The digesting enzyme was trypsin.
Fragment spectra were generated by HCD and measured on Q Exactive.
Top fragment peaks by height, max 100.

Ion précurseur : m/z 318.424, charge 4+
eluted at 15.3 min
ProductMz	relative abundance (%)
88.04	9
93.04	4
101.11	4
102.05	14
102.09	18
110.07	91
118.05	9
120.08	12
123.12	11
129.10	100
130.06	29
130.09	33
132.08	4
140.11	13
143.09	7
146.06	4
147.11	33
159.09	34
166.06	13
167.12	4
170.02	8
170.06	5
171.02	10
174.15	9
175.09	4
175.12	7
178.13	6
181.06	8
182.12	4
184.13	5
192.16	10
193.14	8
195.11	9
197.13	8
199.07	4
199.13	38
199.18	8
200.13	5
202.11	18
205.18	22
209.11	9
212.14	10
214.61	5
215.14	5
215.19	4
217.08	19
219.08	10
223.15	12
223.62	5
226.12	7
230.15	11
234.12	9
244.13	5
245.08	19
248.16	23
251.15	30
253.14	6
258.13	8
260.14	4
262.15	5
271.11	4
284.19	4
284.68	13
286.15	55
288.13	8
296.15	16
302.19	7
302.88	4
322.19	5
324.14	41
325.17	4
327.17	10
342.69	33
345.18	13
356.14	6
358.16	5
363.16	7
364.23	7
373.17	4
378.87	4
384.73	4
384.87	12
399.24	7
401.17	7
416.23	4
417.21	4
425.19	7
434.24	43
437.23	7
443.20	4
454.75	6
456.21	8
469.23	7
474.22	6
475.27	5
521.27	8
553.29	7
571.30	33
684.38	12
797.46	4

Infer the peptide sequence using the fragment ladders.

The neutral mass calculated from the precursor m/z 318.424 and charge 4+ is 1269.667 Da.

y series, C-terminal residue first, counted from water plus a proton (19.018):
y1 147.11: +128.09 = K
y2 248.16: +101.05 = T
y3 434.24: +186.08 = W
y4 571.30: +137.06 = H
y5 684.38: +113.08 = L/I
y6 797.46: +113.08 = L/I
Remainder from the last y ion to MH+: 473.21 = a gap (residues unknown)

b series, reading in from the N-terminus, initial value a proton (1.007):
b2 230.15: +229.14 = a gap, perhaps K + T
b3 345.18: +115.03 = D
b4 474.22: +129.04 = E

These steps get as far as [229.14]DELLHWTK, leaving the gaps open. Mass does not tell L from I, so L stands for either.

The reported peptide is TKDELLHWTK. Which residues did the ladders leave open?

229.14 = TK (calculated 229.143)
Whole peptide: calculated 1269.672 Da, measured 1269.667.

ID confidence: high, 99%
Marked peaks: 147.11 = y1, 248.16 = y2, 434.24 = y3, 571.30 = y4, 286.15 = y4 2+, 684.38 = y5, 342.69 = y5 2+, 797.46 = y6, 399.24 = y6 2+, 521.27 = y8 2+, 230.15 = b2, 345.18 = b3, 474.22 = b4, 129.10 = y1-H2O, 130.09 = y1-NH3, 416.23 = y3-H2O, 417.21 = y3-NH3, 209.11 = y3-NH3 2+, 553.29 = y4-H2O, 454.75 = y7-H2O 2+, 212.14 = b2-H2O, 327.17 = b3-H2O, 456.21 = b4-H2O, 358.16 = internal DEL, 364.23 = internal LLH, 373.17 = internal KDE, 425.19 = internal HWT, 437.23 = internal LHW, 88.04 = imm(D), 101.11 = imm(K), 102.05 = imm(E), 110.07 = imm(H), 159.09 = imm(W)